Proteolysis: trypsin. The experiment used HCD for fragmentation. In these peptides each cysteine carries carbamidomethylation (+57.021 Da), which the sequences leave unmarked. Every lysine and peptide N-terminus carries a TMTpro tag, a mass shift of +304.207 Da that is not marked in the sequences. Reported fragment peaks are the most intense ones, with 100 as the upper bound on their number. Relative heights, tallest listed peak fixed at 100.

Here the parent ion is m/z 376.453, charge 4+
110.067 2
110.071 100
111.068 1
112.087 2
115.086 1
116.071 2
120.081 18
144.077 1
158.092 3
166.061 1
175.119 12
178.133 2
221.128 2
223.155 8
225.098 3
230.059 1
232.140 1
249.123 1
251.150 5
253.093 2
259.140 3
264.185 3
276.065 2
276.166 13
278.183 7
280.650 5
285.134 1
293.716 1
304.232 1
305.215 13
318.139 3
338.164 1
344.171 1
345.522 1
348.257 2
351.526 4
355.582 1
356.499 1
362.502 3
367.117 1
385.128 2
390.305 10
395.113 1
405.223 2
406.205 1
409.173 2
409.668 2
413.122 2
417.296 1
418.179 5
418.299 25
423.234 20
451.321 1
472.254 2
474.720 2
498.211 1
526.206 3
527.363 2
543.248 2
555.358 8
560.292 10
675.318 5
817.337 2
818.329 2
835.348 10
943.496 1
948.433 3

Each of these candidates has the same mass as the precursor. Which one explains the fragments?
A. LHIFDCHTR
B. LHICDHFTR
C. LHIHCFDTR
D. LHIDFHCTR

B, peptide LHICDHFTR. Matching b and y ions: 11 for A, 18 for B, 11 for C and 11 for D.

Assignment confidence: very strong, 99%
What each peak is: imm(H) at 110.071 | imm(R-17) at 112.087 | imm(F) at 120.081 | y1-17 at 158.092 | y1 at 175.119 | int. FT-28 at 221.128 | int. HI-28 at 223.155 | int. DH-28 at 225.098 | int. FT at 249.123 | int. HI at 251.150 | int. DH at 253.093 | y2-17 at 259.140 | int. CD at 276.065 | y2 at 276.166 | b2(2+) at 278.183 | y4(2+) at 280.650 | int. HF at 285.134 | cleaved tag at 305.215 | y5(2+) at 338.164 | y8(3+) at 362.502 | a1 at 390.305 | y3-18 at 405.223 | y3-17 at 406.205 | y6-18(2+) at 409.173 | y6-17(2+) at 409.668 | int. CDH at 413.122 | y6(2+) at 418.179 | b1 at 418.299 | y3 at 423.234 | b5(2+) at 472.254 | y7(2+) at 474.720 | int. HICD at 526.206 | a2 at 527.363 | y8(2+) at 543.248 | b2 at 555.358 | y4 at 560.292 | y5 at 675.318 | y6-18 at 817.337 | y6-17 at 818.329 | y6 at 835.348 | b5 at 943.496 | y7 at 948.433